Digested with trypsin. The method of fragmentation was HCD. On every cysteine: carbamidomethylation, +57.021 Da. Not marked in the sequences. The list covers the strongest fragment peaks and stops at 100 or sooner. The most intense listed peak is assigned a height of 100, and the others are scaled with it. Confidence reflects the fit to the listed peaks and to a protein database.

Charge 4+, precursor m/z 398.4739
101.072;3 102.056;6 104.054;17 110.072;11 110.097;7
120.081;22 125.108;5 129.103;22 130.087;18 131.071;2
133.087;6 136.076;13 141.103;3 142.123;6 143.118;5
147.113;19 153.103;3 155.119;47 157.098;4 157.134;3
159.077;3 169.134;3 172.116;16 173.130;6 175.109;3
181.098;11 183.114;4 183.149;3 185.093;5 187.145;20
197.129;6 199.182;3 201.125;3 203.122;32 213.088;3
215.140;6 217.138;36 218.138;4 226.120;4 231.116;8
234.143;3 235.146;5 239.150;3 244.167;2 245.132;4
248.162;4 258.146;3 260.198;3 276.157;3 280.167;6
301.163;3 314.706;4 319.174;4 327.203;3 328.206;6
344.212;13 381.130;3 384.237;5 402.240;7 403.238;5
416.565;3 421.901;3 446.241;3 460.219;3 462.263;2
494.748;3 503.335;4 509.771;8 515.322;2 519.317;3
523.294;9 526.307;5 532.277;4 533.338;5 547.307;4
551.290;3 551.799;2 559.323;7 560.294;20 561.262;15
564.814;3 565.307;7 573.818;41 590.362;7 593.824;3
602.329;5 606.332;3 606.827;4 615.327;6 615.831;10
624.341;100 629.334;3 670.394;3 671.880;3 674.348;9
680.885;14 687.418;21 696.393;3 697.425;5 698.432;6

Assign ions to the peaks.
104.054: immonium M, 129.103: y1-H2O, 130.087: y1-NH3, 147.113: y1, 157.098: internal PS-CO, 185.093: internal PS, 187.145: internal IT-CO, 197.129: internal IT-H2O, 203.122: a2, 213.088: internal DP, 215.140: internal IT, 217.138: internal MI-CO, 231.116: b2, 245.132: internal MI, 260.198: y2, 344.212: y6(2+), 416.565: y11(3+), 446.241: internal TTSR, 460.219: internal TSRD, 503.335: y4, 523.294: y9(2+), 564.814: y10-H2O(2+), 565.307: y10-NH3(2+), 573.818: y10(2+), 590.362: y5, 615.831: y11-NH3(2+), 624.341: y11(2+), 670.394: y6-NH3, 671.880: y12-H2O(2+), 680.885: y12(2+), 687.418: y6

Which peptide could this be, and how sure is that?
VMITTSRDPSSRLK
Estimated confidence: 99%

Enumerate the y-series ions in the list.
y1, y2, y4, y5, y6, y9, y10, y11 and y12.